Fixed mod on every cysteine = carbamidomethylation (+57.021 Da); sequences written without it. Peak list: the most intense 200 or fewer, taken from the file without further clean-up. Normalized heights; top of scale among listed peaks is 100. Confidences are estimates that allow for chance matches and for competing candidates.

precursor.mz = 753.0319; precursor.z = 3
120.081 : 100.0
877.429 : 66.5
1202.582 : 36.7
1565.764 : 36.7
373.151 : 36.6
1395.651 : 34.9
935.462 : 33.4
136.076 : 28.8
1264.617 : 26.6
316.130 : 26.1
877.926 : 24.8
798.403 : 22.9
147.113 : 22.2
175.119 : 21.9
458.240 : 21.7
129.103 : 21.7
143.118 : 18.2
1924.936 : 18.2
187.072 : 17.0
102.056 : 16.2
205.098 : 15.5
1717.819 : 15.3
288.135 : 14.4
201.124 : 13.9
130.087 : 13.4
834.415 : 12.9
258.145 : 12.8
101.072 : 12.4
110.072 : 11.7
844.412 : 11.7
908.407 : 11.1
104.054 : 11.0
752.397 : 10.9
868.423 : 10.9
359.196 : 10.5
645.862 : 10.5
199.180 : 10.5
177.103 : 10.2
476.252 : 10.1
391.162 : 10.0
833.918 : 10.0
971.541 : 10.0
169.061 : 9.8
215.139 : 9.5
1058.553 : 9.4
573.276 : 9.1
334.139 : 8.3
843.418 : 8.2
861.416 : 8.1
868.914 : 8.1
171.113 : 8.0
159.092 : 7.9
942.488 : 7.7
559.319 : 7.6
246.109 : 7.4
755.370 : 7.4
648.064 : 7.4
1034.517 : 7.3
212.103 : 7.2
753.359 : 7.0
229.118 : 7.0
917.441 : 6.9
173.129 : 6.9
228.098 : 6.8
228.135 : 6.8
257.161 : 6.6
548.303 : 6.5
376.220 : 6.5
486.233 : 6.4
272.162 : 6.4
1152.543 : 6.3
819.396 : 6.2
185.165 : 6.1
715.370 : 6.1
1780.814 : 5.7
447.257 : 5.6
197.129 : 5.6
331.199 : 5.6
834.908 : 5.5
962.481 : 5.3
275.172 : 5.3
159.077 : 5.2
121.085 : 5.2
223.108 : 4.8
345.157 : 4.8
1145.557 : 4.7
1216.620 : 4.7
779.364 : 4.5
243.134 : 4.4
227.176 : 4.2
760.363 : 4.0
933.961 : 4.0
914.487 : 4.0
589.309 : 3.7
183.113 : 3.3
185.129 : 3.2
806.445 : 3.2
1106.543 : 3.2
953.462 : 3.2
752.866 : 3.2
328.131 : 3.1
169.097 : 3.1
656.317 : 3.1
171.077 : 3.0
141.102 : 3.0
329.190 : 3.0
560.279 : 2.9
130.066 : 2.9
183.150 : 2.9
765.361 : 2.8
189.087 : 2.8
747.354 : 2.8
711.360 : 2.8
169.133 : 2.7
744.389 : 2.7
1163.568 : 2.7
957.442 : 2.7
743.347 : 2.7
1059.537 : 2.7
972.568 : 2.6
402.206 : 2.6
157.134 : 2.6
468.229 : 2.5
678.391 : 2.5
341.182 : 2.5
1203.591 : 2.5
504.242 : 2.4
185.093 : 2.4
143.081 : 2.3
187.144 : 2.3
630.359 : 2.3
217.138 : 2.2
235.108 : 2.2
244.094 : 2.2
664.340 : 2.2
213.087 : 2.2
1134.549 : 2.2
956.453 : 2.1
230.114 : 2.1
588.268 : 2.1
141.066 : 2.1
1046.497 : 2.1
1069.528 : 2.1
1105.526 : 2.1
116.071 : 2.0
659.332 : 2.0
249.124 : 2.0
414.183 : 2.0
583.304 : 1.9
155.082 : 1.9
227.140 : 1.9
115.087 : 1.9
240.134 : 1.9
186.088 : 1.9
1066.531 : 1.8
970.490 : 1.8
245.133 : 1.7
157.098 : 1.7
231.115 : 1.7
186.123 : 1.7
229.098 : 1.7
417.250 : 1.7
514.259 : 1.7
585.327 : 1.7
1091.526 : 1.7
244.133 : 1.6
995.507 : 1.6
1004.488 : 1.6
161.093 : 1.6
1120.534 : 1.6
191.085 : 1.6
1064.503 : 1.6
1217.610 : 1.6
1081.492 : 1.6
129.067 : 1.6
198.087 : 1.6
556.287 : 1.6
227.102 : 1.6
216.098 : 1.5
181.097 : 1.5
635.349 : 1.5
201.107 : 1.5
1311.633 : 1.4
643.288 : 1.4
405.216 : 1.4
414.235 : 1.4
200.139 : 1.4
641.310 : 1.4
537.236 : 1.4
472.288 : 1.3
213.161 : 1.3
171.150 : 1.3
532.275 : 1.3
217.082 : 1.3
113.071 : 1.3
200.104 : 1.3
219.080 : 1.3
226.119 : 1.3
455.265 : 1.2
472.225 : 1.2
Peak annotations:
mz,ion
101.072,imm(Q)
102.056,a1
104.054,imm(M)
110.072,imm(H)
120.081,imm(F)
121.085,imm(F) M+1
129.103,y1-18
130.087,y1-17
136.076,imm(Y)
143.118,internal GI-28
147.113,y1
159.077,a2
161.093,internal ST-28
169.061,b2-18
171.077,internal ST-18
171.113,internal GI
173.129,internal IS-28
177.103,internal GF-28
183.113,internal IS-18
187.072,b2
189.087,internal ST
201.124,internal IS
205.098,internal GF
212.103,internal TQ-18
217.138,internal LM-28
228.098,internal STG-18
229.118,internal T[Formyl]V
230.114,internal TQ
245.133,internal LM
246.109,internal STG
257.161,y2-18
258.145,y2-17
272.162,internal TGL
275.172,y2
316.130,b3-18
334.139,b3
359.196,y3-17
373.151,b4-18
376.220,y3
391.162,b4
405.216,internal FGIS
447.257,y4
468.229,y8^2+
476.252,a5
486.233,b5-18
504.242,b5
548.303,y5
573.276,b6-18
711.360,y6
747.354,prec-17^3+
798.403,y7
833.918,y15^2+
834.415,y15^2+ M+1
844.412,b9-18
868.423,y16-18^2+
877.429,y16^2+
877.926,y16^2+ M+1
917.441,y8-18
933.961,y17^2+
935.462,y8
953.462,y18-18^2+
962.481,y18^2+
1034.517,y9
1145.557,y10-18
1163.568,y10
1264.617,y11
1395.651,y12
1565.764,y14
Peptide: EGFGISTGLMTT[Formyl]VHSYTATQK
Assignment confidence: moderate, 75%
Other possibilities: EGFGISTGLMT[Formyl]TVHSYTATQK - very low, 15%

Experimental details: The sample was taken from Trypanosoma brucei. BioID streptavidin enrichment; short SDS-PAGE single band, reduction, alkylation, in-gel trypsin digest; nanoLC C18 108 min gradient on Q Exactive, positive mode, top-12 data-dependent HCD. Sample details: material: cells; time: bloodstream form. Proteins were digested with trypsin. Measured on Q Exactive. The peak lists were processed by MaxQuant, which moves fragments of known charge to their 1+ m/z.